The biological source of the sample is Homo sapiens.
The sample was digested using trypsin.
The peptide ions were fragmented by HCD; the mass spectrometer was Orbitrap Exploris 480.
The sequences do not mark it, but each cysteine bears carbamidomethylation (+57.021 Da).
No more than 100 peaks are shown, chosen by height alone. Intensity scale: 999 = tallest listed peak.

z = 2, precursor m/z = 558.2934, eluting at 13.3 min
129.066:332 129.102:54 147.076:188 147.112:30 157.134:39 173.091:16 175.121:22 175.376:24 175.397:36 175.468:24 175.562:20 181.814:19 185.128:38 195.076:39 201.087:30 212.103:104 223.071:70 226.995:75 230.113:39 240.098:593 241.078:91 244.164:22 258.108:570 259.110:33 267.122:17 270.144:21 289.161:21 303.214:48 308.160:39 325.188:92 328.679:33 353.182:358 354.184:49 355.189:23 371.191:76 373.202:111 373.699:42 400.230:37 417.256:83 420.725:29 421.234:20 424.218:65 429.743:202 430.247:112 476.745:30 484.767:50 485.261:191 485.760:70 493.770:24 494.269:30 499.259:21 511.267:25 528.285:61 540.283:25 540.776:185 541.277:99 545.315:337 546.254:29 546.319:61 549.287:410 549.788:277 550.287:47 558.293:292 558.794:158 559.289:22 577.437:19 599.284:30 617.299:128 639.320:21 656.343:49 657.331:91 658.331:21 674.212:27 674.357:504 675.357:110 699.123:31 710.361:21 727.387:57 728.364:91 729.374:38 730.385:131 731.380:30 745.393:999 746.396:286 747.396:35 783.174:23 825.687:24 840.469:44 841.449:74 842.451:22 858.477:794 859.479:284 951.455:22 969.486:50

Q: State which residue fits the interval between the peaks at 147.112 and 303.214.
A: Gap of 156.102 observed, consistent with residue mass 156.101 for arginine (R).

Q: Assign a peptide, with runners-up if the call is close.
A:
* EQLAEQNRK (confidence 0.99)

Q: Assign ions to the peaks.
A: 129.10 y1-H2O | 147.11 y1 | 157.13 int. LA-CO | 173.09 int. AE-CO | 185.13 int. LA | 201.09 int. AE | 230.11 a2 | 240.10 b2-H2O | 258.11 b2 | 259.11 b2 isotope | 303.21 y2 | 328.68 y5-H2O 2+ | 353.18 b3-H2O | 354.18 b3-H2O isotope | 355.19 b3-H2O 2nd isotope | 371.19 b3 | 373.20 y6 2+ | 400.23 y3-NH3 | 417.26 y3 | 421.23 y7-NH3 2+ | 424.22 b4-H2O | 429.74 y7 2+ | 430.25 y7 2+ isotope | 484.77 y8-H2O 2+ | 485.26 y8-NH3 2+ | 485.76 y8-NH3 2+ isotope | 493.77 y8 2+ | 494.27 y8 2+ isotope | 528.29 y4-NH3 | 545.32 y4 | 546.32 y4 isotope | 549.29 precursor-H2O 2+ | 549.79 precursor-H2O 2+ isotope | 550.29 precursor-H2O 2+ 2nd isotope | 558.29 precursor 2+ | 558.79 precursor 2+ isotope | 656.34 y5-H2O | 657.33 y5-NH3 | 658.33 y5-NH3 isotope | 674.36 y5 | 675.36 y5 isotope | 727.39 y6-H2O | 728.36 y6-NH3 | 745.39 y6 | 746.40 y6 isotope | 747.40 y6 2nd isotope | 840.47 y7-H2O | 841.45 y7-NH3 | 842.45 y7-NH3 isotope | 858.48 y7 | 859.48 y7 isotope | 951.46 b8-H2O

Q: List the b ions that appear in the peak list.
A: b2 and b3.